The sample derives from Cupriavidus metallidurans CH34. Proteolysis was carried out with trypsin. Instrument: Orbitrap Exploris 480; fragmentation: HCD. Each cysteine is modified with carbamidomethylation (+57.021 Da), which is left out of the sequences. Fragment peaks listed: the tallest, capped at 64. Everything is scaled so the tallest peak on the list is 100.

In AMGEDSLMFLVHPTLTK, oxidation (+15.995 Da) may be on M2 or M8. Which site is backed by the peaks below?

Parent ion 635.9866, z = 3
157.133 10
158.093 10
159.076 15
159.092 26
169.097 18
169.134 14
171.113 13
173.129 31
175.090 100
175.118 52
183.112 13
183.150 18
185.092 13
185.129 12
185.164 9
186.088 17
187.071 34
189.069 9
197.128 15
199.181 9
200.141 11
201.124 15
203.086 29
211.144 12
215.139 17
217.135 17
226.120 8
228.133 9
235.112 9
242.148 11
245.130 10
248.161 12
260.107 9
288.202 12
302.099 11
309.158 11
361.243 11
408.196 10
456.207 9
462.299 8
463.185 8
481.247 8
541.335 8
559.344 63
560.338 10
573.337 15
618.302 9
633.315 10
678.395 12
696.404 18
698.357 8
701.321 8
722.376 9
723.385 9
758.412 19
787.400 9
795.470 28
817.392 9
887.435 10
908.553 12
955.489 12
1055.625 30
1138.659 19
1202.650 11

M8 carries the modification: AMGEDSLM[+15.9949]FLVHPTLTK. b(2) at 203.086, b(3) at 260.107 and y(10) at 1202.650 can be explained by M8 but not by M2.

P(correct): 99%
Fragment matches:
- a(2), 175.090
- b(2), 203.086
- y(2), 248.161
- b(3), 260.107
- int(GED), 302.099
- y(3), 361.243
- int(LM[+15.9949]F), 408.196
- y(4), 462.299
- int(DSLM[+15.9949]), 463.185
- y(5)-H2O, 541.335
- y(5), 559.344
- y(6)-H2O, 678.395
- y(6), 696.404
- y(7), 795.470
- y(8), 908.553
- y(9), 1055.625
- y(10)-CH4SO, 1138.659
- y(10), 1202.650